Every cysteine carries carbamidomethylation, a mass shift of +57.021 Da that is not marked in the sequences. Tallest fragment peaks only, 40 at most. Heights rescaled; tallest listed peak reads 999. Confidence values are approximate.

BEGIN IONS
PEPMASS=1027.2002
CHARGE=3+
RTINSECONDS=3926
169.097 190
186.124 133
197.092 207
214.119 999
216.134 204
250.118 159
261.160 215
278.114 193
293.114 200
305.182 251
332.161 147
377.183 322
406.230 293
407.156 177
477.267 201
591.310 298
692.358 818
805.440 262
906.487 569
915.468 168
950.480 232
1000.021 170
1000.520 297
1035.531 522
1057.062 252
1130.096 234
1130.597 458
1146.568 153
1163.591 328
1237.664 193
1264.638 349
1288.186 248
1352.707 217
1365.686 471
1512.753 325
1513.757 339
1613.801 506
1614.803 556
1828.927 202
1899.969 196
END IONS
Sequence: VNYETTLFIVASKTFTTQETITNATSAK - 99%
Formula: C137H219N33O47
Precursor error: +0.9 ppm
Share of listed intensity explained: 88%
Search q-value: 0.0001
Protein: Glucose-6-phosphate isomerase (Pgi, P52029)
Protein's organism: Drosophila melanogaster
Precursor neutral mass: 3078.579 Da
Fragment annotation:
- 186.12: a2
- 197.09: b2-NH3
- 214.12: b2
- 216.13: int SK
- 250.12: int NY-CO
- 261.16: int LF
- 278.11: int NY
- 293.11: int YE
- 305.18: y3
- 377.18: b3
- 406.23: y4
- 407.16: int NYE
- 477.27: y5
- 591.31: y6
- 692.36: y7
- 805.44: y8
- 906.49: y9
- 950.48: y18^2
- 1000.02: y19^2
- 1000.52: y19^2 iso1
- 1035.53: y10
- 1130.10: y21^2
- 1130.60: y21^2 iso1
- 1146.57: y11-NH3
- 1163.59: y11
- 1264.64: y12
- 1365.69: y13
- 1512.75: y14
- 1513.76: y14 iso1
- 1613.80: y15
- 1614.80: y15 iso1
- 1828.93: y17
- 1899.97: y18

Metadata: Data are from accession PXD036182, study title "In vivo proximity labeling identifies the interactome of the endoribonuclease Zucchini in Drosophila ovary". The biological material was derived from Drosophila melanogaster. Conditions of this sample: material: ovary; genotype: transgenic Zucchini-TurboID; treatment: bait: Zucchini-TurboID; extract: streptavidin-enriched biotinylated peptides. Digestion protease: trypsin. Fragmentation was carried out by HCD, with Orbitrap Eclipse as the instrument.